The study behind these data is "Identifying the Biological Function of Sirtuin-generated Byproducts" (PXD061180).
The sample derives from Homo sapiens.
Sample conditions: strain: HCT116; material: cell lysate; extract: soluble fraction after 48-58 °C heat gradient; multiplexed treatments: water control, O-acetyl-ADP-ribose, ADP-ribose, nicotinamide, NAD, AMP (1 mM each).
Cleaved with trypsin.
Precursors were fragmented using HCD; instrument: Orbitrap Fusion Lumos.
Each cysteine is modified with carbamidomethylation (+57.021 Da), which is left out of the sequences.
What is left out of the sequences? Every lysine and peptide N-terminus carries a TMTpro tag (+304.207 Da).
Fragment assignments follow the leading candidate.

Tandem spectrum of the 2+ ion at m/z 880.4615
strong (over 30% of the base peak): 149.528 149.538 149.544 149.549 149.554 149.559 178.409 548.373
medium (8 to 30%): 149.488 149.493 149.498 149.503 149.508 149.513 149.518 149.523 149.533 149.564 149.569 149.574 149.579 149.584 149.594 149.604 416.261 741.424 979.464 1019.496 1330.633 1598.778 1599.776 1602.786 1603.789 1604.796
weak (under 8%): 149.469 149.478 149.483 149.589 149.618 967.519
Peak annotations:
  416.261 y4
  741.424 y7
  967.519 y9
  1019.496 b7
Possible identities:
1) QEGSSPEPVEGLAR	60%
2) anything else	40%